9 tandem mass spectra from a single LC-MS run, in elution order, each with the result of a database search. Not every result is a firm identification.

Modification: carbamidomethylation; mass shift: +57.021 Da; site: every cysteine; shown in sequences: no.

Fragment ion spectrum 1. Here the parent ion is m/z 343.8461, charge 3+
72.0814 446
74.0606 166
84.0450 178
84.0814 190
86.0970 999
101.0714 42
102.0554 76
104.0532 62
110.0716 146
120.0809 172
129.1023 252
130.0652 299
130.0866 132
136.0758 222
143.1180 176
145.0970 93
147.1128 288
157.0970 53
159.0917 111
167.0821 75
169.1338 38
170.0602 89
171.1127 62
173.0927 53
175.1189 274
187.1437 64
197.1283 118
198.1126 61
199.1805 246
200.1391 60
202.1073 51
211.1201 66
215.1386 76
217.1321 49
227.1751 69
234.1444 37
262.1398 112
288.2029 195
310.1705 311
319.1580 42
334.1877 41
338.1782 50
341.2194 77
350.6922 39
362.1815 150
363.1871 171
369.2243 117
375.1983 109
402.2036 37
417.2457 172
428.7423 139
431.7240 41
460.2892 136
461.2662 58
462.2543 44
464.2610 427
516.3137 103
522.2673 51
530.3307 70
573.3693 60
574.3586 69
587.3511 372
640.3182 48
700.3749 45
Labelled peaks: no assignments
Putative peptide: no confident match

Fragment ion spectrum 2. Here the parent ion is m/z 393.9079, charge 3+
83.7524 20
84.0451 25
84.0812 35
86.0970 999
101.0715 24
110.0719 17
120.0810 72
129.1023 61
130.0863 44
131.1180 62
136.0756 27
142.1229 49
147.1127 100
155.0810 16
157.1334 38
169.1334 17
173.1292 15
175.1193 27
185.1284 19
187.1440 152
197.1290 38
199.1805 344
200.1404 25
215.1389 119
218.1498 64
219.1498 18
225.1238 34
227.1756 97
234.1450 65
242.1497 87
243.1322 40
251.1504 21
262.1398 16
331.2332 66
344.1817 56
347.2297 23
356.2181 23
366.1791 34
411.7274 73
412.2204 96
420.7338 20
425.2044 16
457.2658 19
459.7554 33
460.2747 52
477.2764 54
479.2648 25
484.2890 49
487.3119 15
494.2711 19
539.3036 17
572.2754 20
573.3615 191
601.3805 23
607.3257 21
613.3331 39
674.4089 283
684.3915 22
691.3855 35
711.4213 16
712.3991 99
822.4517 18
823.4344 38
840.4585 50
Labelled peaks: y(1) 147.1127, y(2) 234.1450, y(3) 347.2297, y(4) 484.2890, y(5) 613.3331, y(6) 712.3991, y(7) 840.4585, y(7)++ 420.7338, y(8)++ 477.2764, b(2) 227.1756, y(1)-H2O 129.1023, y(1)-NH3 130.0863, y(7)-H2O 822.4517, y(7)-NH3 823.4344, y(7)-H2O++ 411.7274, y(7)-NH3++ 412.2204, a(2) 199.1805, int LQ 242.1497, int HI 251.1504, int VQ[+0.9840]H 366.1791, int VQ[+0.9840]HI 479.2648, Imm-Q-NH3 84.0451, Imm-K-NH3 84.0812, Imm-L/I 86.0970, Imm-Q 101.0715, Imm-H 110.0719
Putative peptide: LLLQVQ[+0.9840]HISK (confident)

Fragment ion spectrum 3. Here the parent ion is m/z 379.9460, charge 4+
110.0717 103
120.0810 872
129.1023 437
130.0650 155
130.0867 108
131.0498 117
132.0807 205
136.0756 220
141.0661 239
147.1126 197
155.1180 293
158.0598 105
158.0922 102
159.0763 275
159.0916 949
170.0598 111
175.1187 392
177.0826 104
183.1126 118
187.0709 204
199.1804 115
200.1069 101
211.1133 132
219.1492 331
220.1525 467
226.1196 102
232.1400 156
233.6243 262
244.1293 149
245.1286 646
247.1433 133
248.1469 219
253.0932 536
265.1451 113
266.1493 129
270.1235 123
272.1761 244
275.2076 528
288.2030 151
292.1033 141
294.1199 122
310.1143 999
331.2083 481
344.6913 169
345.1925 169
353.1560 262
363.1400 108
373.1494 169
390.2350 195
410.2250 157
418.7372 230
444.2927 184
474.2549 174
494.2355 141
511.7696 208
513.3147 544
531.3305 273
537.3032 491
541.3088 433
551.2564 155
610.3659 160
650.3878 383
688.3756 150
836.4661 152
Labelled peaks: y(1) 147.1126, y(2) 275.2076, y(3) 390.2350, y(4) 537.3032, y(5) 650.3878, y(6) 836.4661, y(6)++ 418.7372, y(8)++ 511.7696, b(2) 253.0932, b(3) 310.1143, b(5) 494.2355, b(6) 551.2564, y(1)-H2O 129.1023, y(1)-NH3 130.0867, y(6)-NH3++ 410.2250, y(7)-H2O++ 474.2549, b(3)-H2O 292.1033, b(4)-H2O 363.1400, int GE-CO 159.0763, int GE 187.0709, int DK 244.1293, int GEW 373.1494, Imm-H 110.0717, Imm-F 120.0810, Imm-W 159.0916
Putative peptide: DHGALGEWLFDKK as its M+1 isotope (confident)

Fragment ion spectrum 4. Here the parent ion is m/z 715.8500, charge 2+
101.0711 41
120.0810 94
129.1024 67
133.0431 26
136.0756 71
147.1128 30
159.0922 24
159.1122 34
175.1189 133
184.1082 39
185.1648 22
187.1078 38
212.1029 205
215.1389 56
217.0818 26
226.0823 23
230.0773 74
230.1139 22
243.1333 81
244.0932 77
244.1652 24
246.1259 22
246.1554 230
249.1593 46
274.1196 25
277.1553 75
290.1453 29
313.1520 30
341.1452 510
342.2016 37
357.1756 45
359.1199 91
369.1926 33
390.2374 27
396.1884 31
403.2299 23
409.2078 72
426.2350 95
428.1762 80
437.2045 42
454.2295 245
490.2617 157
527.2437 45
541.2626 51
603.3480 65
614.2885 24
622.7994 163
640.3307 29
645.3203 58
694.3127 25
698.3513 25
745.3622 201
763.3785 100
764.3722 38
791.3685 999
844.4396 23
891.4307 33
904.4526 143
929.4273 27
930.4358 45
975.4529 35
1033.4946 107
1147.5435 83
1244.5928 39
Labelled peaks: y(1) 175.1189, y(2) 246.1554, y(6) 694.3127, y(7) 791.3685, y(7)++ 396.1884, y(8) 904.4526, y(9) 1033.4946, y(10) 1147.5435, y(11) 1244.5928, y(11)++ 622.7994, b(2) 187.1078, b(5) 527.2437, b(6) 640.3307, y(11)-NH3++ 614.2885, a(2) 159.1122, int PN-CO 184.1082, int PN 212.1029, int EI-CO 215.1389, int NE-H2O 226.0823, int EI 243.1333, int NE 244.0932, int PNE 341.1452, int NEI 357.1756, int SPNE 428.1762, int PNEI 454.2295, Imm-F 120.0810
Putative peptide: VSPNEIPS[+27.9949]AFDAR (fairly confident)

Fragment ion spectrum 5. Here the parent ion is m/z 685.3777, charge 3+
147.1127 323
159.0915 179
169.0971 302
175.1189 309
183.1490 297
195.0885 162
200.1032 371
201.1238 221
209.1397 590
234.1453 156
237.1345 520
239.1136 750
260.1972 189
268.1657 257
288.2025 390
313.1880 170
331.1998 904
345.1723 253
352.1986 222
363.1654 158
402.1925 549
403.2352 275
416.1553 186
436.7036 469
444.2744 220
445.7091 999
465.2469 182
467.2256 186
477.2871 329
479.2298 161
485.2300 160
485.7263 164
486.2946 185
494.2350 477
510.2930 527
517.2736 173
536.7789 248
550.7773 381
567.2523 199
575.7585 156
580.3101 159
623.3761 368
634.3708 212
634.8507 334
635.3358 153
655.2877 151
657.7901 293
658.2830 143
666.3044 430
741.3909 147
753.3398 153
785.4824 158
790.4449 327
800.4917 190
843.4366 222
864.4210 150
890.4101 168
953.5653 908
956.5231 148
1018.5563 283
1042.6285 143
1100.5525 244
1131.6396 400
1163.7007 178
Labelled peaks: y(1) 147.1127, y(2) 234.1453, y(3) 331.1998, y(7) 785.4824, y(9) 953.5653, y(9)++ 477.2871, y(11) 1163.7007, b(2) 237.1345, b(4) 465.2469, b(6)++ 345.1723, b(7)++ 402.1925, b(8) 890.4101, b(8)++ 445.7091, b(9)++ 494.2350, b(10) 1100.5525, b(10)++ 550.7773, y(3)-H2O 313.1880, b(8)-H2O++ 436.7036, b(9)-H2O++ 485.2300, b(9)-NH3++ 485.7263, a(2) 209.1397, int PA 169.0971, int PAV 268.1657, int PAVLE 510.2930, int PAVLEI 623.3761
Putative peptide: HVIDSHNSPIPAVLEIPSK as its M+1 isotope (confident)

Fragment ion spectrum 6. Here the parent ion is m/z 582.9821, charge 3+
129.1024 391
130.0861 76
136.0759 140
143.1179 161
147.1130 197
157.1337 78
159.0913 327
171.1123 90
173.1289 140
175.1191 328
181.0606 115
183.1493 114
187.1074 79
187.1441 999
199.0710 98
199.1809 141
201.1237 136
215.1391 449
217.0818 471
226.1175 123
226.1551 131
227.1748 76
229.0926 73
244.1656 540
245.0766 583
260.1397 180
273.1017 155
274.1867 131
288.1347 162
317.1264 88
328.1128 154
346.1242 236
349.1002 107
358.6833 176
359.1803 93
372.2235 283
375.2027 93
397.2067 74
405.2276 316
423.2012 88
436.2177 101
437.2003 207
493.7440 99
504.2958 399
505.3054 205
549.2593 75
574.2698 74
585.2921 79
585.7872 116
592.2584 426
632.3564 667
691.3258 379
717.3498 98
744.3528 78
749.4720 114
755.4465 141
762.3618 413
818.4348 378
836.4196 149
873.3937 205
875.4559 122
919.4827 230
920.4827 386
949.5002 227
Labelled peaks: y(1) 147.1130, y(1)-H2O 129.1024, y(1)-NH3 130.0861, b(2)-NH3 226.1175
Putative peptide: NKDPLN[+0.9840]DTVVDLFKK (doubtful) or N[+0.9840]KDPLNDTVVDLFKK (doubtful) or KISAESSPKISAESSPK as its M+1 isotope (doubtful)

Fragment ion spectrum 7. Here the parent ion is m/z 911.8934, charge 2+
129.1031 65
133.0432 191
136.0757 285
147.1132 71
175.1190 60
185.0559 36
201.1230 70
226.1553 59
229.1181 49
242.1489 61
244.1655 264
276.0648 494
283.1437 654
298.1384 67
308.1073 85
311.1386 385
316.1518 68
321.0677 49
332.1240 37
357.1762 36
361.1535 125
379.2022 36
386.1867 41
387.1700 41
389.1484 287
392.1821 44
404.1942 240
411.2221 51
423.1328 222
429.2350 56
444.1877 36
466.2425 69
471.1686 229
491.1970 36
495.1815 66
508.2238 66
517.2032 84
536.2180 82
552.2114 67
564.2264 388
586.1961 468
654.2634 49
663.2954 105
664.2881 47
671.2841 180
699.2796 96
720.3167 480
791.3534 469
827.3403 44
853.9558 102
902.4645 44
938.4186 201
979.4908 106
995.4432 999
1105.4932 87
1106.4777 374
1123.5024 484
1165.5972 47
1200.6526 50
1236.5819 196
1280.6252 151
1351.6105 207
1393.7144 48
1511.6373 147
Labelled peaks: y(1) 147.1132, y(2) 244.1655, y(3) 404.1942, y(4) 564.2264, y(5) 663.2954, y(6) 720.3167, y(7) 791.3534, y(8) 938.4186, y(9) 995.4432, y(10) 1123.5024, y(11) 1236.5819, y(12) 1351.6105, y(13) 1511.6373, b(2) 311.1386, b(3) 471.1686, b(4) 586.1961, b(5) 699.2796, b(6) 827.3403, y(1)-H2O 129.1031, y(2)-H2O 226.1553, y(3)-H2O 386.1867, y(3)-NH3 387.1700, y(10)-NH3 1106.4777, a(2) 283.1437, a(5) 671.2841, int DI-CO 201.1230, int DI 229.1181, int IQ 242.1489, int CD 276.0648, int FC 308.1073, int CC 321.0677, int DIQ 357.1762, int CDI 389.1484, int FCD 423.1328, int CDIQ 517.2032, int FCDI 536.2180, Imm-C(cam) 133.0432, Imm-Y 136.0757
Putative peptide: YFCDIQGFAGVCCPK as its M+1 isotope (confident)

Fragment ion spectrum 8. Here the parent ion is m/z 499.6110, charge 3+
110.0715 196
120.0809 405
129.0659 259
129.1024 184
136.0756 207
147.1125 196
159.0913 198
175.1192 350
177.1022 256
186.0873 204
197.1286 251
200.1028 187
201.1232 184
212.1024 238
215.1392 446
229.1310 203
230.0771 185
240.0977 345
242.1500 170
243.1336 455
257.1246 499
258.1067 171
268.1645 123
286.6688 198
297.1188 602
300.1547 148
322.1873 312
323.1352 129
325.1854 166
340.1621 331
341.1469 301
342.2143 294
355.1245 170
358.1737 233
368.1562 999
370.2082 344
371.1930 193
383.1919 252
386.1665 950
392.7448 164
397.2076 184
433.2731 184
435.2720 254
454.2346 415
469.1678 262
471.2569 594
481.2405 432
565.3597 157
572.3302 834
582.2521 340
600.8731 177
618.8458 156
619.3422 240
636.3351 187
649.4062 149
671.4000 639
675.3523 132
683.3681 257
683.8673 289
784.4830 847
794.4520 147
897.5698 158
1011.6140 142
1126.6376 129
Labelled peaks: y(1) 175.1192, y(2) 322.1873, y(3) 435.2720, y(4) 572.3302, y(4)++ 286.6688, y(5) 671.4000, y(6) 784.4830, y(6)++ 392.7448, y(7) 897.5698, y(8) 1011.6140, y(9) 1126.6376, b(2) 243.1336, b(3) 371.1930, y(10)-H2O++ 618.8458, y(10)-NH3++ 619.3422, b(5)-H2O 582.2521, a(2) 215.1392, Imm-H 110.0715, Imm-F 120.0809
Putative peptide: [+27.9949]-ITQDNILVHIFR (tentative) or IT[+27.9949]QDNILVHIFR (doubtful)

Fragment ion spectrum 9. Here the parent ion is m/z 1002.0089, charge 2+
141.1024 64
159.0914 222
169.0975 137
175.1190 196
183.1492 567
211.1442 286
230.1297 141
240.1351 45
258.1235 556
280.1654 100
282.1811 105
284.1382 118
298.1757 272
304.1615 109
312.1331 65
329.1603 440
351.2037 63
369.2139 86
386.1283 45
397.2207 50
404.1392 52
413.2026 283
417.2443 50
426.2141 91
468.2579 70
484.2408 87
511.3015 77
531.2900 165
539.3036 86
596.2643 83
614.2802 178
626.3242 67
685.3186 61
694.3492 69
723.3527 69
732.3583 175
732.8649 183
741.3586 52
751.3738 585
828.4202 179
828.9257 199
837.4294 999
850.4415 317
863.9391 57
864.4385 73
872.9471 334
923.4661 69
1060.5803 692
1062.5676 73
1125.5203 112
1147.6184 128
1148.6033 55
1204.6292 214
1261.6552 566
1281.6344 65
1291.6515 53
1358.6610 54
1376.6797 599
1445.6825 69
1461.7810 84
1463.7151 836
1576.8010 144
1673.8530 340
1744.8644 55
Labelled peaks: y(1) 175.1190, y(2) 304.1615, y(3) 417.2443, y(4) 531.2900, y(5) 694.3492, y(6) 751.3738, y(7) 850.4415, y(9) 1060.5803, y(10) 1147.6184, y(11) 1204.6292, y(12) 1261.6552, y(13) 1376.6797, y(14) 1463.7151, y(14)++ 732.3583, y(15) 1576.8010, y(16) 1673.8530, y(16)++ 837.4294, y(17)++ 872.9471, b(2) 258.1235, b(3) 329.1603, b(4) 426.2141, b(5) 539.3036, b(6) 626.3242, b(7) 741.3586, y(13)-H2O 1358.6610, y(16)-H2O++ 828.4202, y(17)-H2O++ 863.9391, y(17)-NH3++ 864.4385, b(7)-H2O 723.3527, a(2) 230.1297, a(5) 511.3015, int AP-CO 141.1024, int AP 169.0975, int PI-CO 183.1492, int PI 211.1442, int AAP 240.1351, int PIS-H2O 280.1654, int API 282.1811, int PIS 298.1757, int APIS 369.2139, int PISN[+0.9840] 413.2026, Imm-W 159.0914, y(14)++ iso1 732.8649, y(16)-H2O++ iso1 828.9257
Putative peptide: WAAPISN[+0.9840]GGSPIVGYNIER as its M+1 isotope (fairly confident)

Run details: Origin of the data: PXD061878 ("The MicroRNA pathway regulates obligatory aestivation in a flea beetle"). Species: Psylliodes chrysocephalus. Sample details: material: whole body, adult females (pool of 4). The protease used was trypsin. Fragmentation: HCD; instrument: Q Exactive.